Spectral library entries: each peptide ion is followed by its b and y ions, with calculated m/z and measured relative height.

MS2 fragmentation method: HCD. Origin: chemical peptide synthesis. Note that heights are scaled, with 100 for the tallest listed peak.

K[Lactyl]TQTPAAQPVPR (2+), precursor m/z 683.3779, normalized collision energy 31
[175.119]=8 (y1),
[272.172]=22 (y2),
[302.171]=38 (b2),
[334.198]=1 (y6++),
[371.240]=2 (y3),
[418.243]=8 (y8++),
[430.230]=17 (b3),
[468.293]=34 (y4),
[468.767]=1 (y9++),
[531.277]=17 (b4),
[596.352]=7 (y5),
[667.389]=9 (y6),
[699.367]=1 (b6),
[738.426]=6 (y7),
[770.404]=5 (b7),
[835.478]=100 (y8),
[898.463]=2 (b8),
[936.526]=36 (y9),
[995.516]=1 (b9),
[1064.585]=28 (y10),
[1094.584]=1 (b10),
[1165.632]=10 (y11),
[1191.637]=1 (b11)

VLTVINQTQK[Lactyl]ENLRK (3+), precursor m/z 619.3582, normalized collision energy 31
[147.113]=60 (y1),
[213.160]=90 (b2),
[303.214]=11 (y2),
[314.207]=31 (b3),
[413.276]=6 (b4),
[416.298]=1 (y3),
[530.341]=13 (y4),
[544.807]=3 (y8++),
[608.836]=11 (y9++),
[659.383]=21 (y5),
[665.857]=67 (y10++),
[722.399]=70 (y11++),
[771.934]=17 (y12++),
[777.430]=1 (b13++),
[822.457]=100 (y13++),
[859.500]=10 (y6),
[869.509]=2 (b8),
[878.999]=22 (y14++),
[987.558]=18 (y7),
[1088.606]=22 (y8),
[1216.664]=2 (y9),
[1330.707]=19 (y10),
[1443.791]=2 (y11),
[1542.860]=2 (y12)

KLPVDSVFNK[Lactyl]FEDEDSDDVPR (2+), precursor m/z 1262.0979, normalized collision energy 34
[175.119]=80 (y1),
[242.186]=22 (b2),
[272.172]=100 (y2),
[371.240]=96 (y3),
[486.267]=63 (y4),
[553.334]=28 (b5),
[688.326]=95 (y6),
[932.396]=72 (y8),
[1047.422]=49 (y9),
[1176.465]=54 (y10),
[1323.534]=79 (y11),
[1523.650]=48 (y12),
[1637.693]=50 (y13),
[1784.761]=59 (y14)

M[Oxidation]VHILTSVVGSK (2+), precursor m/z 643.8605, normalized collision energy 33
[147.113]=34 (y1),
[234.145]=22 (y2),
[247.111]=8 (b2),
[291.166]=62 (y3),
[384.170]=51 (b3),
[390.235]=33 (y4),
[489.303]=6 (y5),
[497.254]=26 (b4),
[520.809]=100 (y10++),
[570.343]=4 (y11++),
[576.335]=13 (y6),
[610.338]=16 (b5),
[677.383]=32 (y7),
[711.386]=6 (b6),
[790.467]=100 (y8),
[798.418]=12 (b7),
[897.486]=12 (b8),
[903.551]=71 (y9),
[996.555]=9 (b9),
[1040.610]=36 (y10),
[1053.576]=3 (b10)

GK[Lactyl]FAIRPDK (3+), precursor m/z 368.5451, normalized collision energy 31
[147.113]=24 (y1),
[180.100]=1 (y3++),
[258.145]=31 (b2),
[262.140]=5 (y2),
[295.171]=1 (b5++),
[314.692]=10 (y5++),
[350.211]=53 (y6++),
[359.193]=13 (y3),
[373.221]=1 (b6++),
[405.213]=5 (b3),
[423.745]=100 (y7++),
[476.250]=3 (b4),
[515.294]=9 (y4),
[523.803]=3 (y8++),
[628.378]=45 (y5),
[699.415]=37 (y6),
[745.436]=1 (b6),
[846.483]=1 (y7)

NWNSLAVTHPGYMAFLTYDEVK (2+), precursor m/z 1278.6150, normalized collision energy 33
[147.113]=22 (y1),
[246.181]=35 (y2),
[301.130]=100 (b2),
[490.251]=18 (y4),
[502.204]=17 (b4),
[653.314]=19 (y5),
[754.362]=28 (y6),
[785.394]=17 (b7),
[1014.514]=28 (y8),
[1023.501]=22 (b9),
[1533.729]=51 (y13)

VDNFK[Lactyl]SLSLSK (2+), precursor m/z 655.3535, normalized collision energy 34
[147.113]=43 (y1),
[215.103]=41 (b2),
[234.145]=47 (y2),
[329.146]=33 (b3),
[347.229]=17 (y3),
[434.261]=48 (y4),
[476.214]=11 (b4),
[491.284]=6 (y8++),
[547.345]=22 (y5),
[634.377]=100 (y6),
[834.493]=74 (y7),
[981.562]=29 (y8),
[1095.604]=27 (y9),
[1210.631]=30 (y10)

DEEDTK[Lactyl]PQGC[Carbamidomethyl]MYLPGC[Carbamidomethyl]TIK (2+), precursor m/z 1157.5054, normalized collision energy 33
[147.113]=34 (y1),
[245.077]=80 (b2),
[260.197]=47 (y2),
[521.275]=33 (y4),
[590.194]=36 (b5),
[1299.589]=100 (y11)

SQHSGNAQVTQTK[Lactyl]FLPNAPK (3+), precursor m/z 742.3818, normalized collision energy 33
[147.113]=10 (y1),
[216.098]=3 (b2),
[244.166]=36 (y2),
[315.203]=12 (y3),
[320.195]=3 (y6++),
[341.649]=12 (b7++),
[353.157]=10 (b3),
[405.678]=12 (b8++),
[429.246]=5 (y4),
[440.189]=6 (b4),
[455.212]=3 (b9++),
[493.787]=2 (y8++),
[505.736]=4 (b10++),
[526.298]=100 (y5),
[544.311]=3 (y9++),
[611.253]=11 (b6),
[620.289]=2 (b12++),
[639.382]=26 (y6),
[682.290]=25 (b7),
[720.347]=5 (b13++),
[786.451]=44 (y7),
[810.349]=44 (b8),
[909.417]=18 (b9),
[986.567]=24 (y8),
[991.490]=2 (b18++),
[1010.465]=7 (b10),
[1087.615]=30 (y9),
[1138.524]=7 (b11),
[1215.673]=10 (y10),
[1239.571]=8 (b12),
[1316.721]=11 (y11)

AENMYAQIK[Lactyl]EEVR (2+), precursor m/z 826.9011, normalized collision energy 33
[175.119]=24 (y1),
[201.087]=22 (b2),
[274.187]=15 (y2),
[315.130]=52 (b3),
[403.230]=8 (y3),
[446.170]=9 (b4),
[532.273]=18 (y4),
[609.234]=3 (b5),
[732.389]=40 (y5),
[845.473]=30 (y6),
[973.531]=46 (y7),
[1044.568]=100 (y8),
[1207.632]=68 (y9),
[1338.672]=18 (y10),
[1452.715]=9 (y11)

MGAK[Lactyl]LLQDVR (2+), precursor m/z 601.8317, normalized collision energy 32
[175.119]=100 (y1),
[189.069]=25 (b2),
[260.106]=9 (b3),
[274.187]=54 (y2),
[372.224]=66 (y6++),
[389.214]=13 (y3),
[460.222]=13 (b4),
[472.282]=5 (y7++),
[514.776]=2 (b9++),
[573.307]=1 (b5),
[630.357]=77 (y5),
[743.441]=80 (y6),
[814.449]=1 (b7),
[929.476]=1 (b8),
[943.557]=18 (y7),
[1014.594]=2 (y8),
[1071.616]=23 (y9)

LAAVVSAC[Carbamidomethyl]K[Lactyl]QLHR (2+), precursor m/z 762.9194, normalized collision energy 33
[175.119]=100 (y1),
[185.128]=55 (b2),
[256.166]=95 (b3),
[312.178]=19 (y2),
[355.234]=42 (b4),
[425.262]=12 (y3),
[454.302]=3 (b5),
[553.320]=14 (y4),
[753.437]=15 (y5)

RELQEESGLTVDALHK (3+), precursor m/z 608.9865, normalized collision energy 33
[147.113]=21 (y1),
[264.150]=6 (b4++),
[284.172]=38 (y2),
[286.151]=3 (b2),
[328.672]=4 (b5++),
[341.698]=5 (y6++),
[392.222]=11 (y7++),
[397.256]=8 (y3),
[399.235]=20 (b3),
[436.709]=3 (b7++),
[465.220]=4 (b8++),
[468.293]=16 (y4),
[477.274]=2 (y9++),
[527.294]=45 (b4),
[572.286]=7 (b10++),
[583.320]=46 (y5),
[656.336]=51 (b5),
[682.388]=46 (y6),
[783.436]=68 (y7),
[785.379]=33 (b6),
[872.411]=14 (b7),
[896.520]=5 (y8),
[929.432]=100 (b8),
[953.541]=15 (y9),
[1040.573]=21 (y10),
[1042.516]=27 (b9),
[1143.564]=7 (b10),
[1541.781]=3 (b14)